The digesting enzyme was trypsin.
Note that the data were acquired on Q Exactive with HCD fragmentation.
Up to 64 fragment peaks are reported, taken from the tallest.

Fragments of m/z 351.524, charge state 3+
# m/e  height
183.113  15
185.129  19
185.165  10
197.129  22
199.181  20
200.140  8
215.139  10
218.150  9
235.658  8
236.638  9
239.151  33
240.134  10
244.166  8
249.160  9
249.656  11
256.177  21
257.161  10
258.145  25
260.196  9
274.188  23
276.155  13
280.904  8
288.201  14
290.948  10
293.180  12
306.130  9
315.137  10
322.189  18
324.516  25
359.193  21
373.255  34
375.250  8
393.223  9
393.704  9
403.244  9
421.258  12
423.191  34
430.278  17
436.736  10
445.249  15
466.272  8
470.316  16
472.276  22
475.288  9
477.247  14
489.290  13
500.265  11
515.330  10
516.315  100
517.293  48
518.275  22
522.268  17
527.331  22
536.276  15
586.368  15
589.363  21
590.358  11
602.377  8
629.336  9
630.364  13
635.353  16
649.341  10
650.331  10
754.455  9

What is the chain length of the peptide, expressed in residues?
8 residues.

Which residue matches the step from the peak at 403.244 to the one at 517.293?
The peaks are 114.049 apart, matching asparagine (N) with residue mass 114.043.

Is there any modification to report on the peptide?
Yes. To report: oxidation on M6.

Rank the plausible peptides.
VRFNLM(ox)EK
Probability correct: 99%
Alternative assignments: none in contention

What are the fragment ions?
239.151	b2-NH3
256.177	b2
258.145	y2-H2O
276.155	y2
359.193	y3-CH4SO
375.250	a3
403.244	b3
423.191	y3
445.249	y7-CH4SO^2
472.276	y4-CH4SO
477.247	y7^2
489.290	a4
500.265	b4-NH3
517.293	b4
536.276	y4
602.377	a5
630.364	b5

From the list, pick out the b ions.
b2, b3, b4 and b5.

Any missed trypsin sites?
missed=1; after R2.

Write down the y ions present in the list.
y2, y3, y4 and y7.

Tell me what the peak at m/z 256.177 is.
The annotation at m/z 256.177 is b2, which stands for the first 2 residues (VR), charge 1+.